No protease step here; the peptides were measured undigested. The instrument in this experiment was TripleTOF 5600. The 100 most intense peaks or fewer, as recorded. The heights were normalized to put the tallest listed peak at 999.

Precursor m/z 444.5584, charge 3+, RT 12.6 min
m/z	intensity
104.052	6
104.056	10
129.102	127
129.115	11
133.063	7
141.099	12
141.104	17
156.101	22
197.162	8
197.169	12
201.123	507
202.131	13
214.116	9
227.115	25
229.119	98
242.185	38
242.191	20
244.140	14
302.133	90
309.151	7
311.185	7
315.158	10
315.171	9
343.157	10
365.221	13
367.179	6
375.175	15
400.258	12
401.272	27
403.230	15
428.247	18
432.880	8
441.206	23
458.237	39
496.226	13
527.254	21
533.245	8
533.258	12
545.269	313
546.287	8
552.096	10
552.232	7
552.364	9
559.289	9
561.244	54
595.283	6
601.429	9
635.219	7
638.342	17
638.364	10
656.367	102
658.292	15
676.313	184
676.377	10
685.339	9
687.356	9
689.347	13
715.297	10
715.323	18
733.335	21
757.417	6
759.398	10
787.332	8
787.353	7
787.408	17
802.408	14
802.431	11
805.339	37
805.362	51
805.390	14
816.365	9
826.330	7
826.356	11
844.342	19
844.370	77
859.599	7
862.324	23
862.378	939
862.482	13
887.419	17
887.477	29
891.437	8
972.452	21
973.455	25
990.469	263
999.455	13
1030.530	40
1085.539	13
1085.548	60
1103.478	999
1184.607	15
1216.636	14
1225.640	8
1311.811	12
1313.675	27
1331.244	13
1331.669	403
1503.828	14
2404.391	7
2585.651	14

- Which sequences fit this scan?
  DIIKGEMSRPGE
Est. probability: 0.99

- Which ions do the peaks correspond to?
  y3 302.133, y4 458.237, y5 545.269, y6 676.313, y7 805.362, y8 862.378, y9 990.469, y11 1216.636, b2 229.119, b6 656.367, b7 787.408, b9 1030.530, b11 1184.607, y4-NH3 441.206, y5-H2O 527.254, y6-H2O 658.292, y7-H2O 787.332, y8-H2O 844.370, y9-H2O 972.452, y9-NH3 973.455, y10-H2O 1085.539, b6-H2O 638.342, a2 201.123, parent 1331.669, IK internal 242.185, SR internal 244.140, RPG internal 311.185, imm(M) 104.052, imm(R) 129.115

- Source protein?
  Prosaposin (PSAP, P07602), residues 119 to 130.